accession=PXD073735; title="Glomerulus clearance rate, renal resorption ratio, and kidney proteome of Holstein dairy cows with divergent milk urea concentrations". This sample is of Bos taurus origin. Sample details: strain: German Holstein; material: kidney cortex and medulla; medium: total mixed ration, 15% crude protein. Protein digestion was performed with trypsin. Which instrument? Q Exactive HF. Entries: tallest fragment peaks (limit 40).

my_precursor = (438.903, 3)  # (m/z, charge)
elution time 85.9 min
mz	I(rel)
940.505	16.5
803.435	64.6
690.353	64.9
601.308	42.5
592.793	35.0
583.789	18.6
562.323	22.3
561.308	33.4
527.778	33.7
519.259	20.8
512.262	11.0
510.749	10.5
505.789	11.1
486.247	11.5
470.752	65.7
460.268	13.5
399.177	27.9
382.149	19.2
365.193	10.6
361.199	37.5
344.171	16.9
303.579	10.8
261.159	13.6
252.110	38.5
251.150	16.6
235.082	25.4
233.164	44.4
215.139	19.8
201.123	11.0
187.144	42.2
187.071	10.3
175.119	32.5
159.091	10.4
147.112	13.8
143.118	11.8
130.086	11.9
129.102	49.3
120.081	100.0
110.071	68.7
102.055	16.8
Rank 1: LFNHLETVWR
P(correct): 99%
Alternative assignments: none close
Matched intensity: 75%
Bonds covered: 9 of 9
From protein: Coenzyme Q-binding protein COQ10 homolog B, mitochondrial (COQ10B, F1MK72)
Position in protein: 163-172
Taxon: Bos taurus
Neutral mass: 1313.687 Da
Order not fixed by the main ion series: none
Fragment ions: 102.055: Imm-E; 110.071: Imm-H; 120.081: Imm-F; 159.091: Imm-W; 175.119: y1; 201.123: int. TV; 233.164: a2; 251.150: int. HL; 252.110: int. NH; 261.159: b2; 344.171: y2-NH3; 361.199: y2; 365.193: int. NHL; 399.177: int. FNH; 460.268: y3; 470.752: y7(2+); 512.262: b4; 519.259: y8-NH3(2+); 527.778: y8(2+); 561.308: y4; 592.793: y9-NH3(2+); 601.308: y9(2+); 690.353: y5; 803.435: y6; 940.505: y7